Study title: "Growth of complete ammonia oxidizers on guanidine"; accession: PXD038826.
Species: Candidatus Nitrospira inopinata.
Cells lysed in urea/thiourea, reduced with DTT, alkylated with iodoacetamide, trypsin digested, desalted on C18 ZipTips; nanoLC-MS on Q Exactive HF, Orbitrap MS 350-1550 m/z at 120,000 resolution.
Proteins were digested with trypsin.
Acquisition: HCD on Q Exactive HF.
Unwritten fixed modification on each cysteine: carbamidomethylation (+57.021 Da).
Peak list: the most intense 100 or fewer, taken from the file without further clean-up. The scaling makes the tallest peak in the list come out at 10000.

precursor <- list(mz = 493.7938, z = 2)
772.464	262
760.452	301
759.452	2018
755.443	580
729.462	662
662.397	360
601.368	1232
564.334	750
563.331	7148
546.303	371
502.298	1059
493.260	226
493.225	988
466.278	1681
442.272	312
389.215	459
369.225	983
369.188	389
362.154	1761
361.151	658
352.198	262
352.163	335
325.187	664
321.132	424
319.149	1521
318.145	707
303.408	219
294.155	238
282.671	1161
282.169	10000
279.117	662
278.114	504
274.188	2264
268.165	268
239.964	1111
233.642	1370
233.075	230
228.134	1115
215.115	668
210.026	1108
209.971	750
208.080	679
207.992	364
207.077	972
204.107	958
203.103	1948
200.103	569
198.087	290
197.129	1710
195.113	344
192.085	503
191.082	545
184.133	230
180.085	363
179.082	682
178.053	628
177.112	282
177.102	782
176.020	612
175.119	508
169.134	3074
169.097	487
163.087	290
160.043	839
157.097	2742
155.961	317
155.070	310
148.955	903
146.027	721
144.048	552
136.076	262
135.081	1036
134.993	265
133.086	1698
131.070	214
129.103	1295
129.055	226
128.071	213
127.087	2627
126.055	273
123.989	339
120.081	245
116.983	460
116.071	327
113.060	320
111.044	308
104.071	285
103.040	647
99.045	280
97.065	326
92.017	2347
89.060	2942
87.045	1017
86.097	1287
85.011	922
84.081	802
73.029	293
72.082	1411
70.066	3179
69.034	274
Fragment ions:
- 175.119: y1
- 369.225: y3
- 466.278: y4
- 233.642: y4++
- 563.331: y5
- 282.169: y5++
- 662.397: y6
- 759.452: y7
- 157.097: b1
- 228.134: b2
- 325.187: b3
- 352.198: y3-NH3
- 546.303: y5-NH3
- 129.103: a1
- 268.165: internal APV
- 70.066: immonium P
- 72.082: immonium V
- 86.097: immonium L/I
- 282.671: y5++ isotope
- 564.334: y5 isotope
- 760.452: y7 isotope
Sequences that fit:
  (carb)-LAPVPPPPR | 0.90
Elemental formula: C46H75N13O11 | Theoretical neutral mass: 985.5709 Da | Precursor error: +2.2 ppm | Bond coverage: 7 of 8 | Organism: Candidatus Nitrospira | Neutral mass: 985.573 Da